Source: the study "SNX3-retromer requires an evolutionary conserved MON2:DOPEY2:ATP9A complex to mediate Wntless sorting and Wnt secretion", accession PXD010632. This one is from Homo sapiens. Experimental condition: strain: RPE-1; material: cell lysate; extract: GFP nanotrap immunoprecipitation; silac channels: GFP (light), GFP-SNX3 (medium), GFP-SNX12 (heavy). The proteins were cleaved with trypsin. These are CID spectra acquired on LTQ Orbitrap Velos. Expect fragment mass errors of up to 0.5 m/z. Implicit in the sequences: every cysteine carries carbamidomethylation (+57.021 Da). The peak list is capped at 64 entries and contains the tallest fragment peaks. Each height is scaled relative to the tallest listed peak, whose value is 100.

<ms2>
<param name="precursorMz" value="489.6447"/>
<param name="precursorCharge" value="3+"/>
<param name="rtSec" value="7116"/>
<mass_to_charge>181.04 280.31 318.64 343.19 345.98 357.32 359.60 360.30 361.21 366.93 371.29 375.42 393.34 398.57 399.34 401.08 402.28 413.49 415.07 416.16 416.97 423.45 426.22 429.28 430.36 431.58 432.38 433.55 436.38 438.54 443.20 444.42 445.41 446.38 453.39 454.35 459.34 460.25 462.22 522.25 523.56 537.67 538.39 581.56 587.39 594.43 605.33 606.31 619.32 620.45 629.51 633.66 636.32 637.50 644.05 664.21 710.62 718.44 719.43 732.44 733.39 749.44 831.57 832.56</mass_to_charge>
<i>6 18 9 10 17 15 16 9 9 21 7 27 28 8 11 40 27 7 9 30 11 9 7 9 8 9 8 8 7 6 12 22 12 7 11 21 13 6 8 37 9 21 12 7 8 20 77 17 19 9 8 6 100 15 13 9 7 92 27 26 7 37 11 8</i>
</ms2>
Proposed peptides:
1. IHGALLILNELVR(+6.02) (99%)
Elemental formula: C61[13C]6H117N19O17 | Matched intensity: 55% | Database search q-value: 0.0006
Marked peaks: 181.04 y1, 280.31 y2 or a3, 318.64 y5++, 361.21 b4-H2O, 375.42 y6++, 393.34 y3, 522.25 y4, 587.39 b6-H2O, 594.43 b11++, 605.33 b6, 606.31 b6 isotope, 619.32 y5-NH3, 620.45 y5-NH3 isotope, 636.32 y5, 637.50 y5 isotope, 644.05 b12++, 718.44 b7, 719.43 b7 isotope, 732.44 y6-NH3, 733.39 y6-NH3 isotope, 749.44 y6, 831.57 b8, 832.56 b8 isotope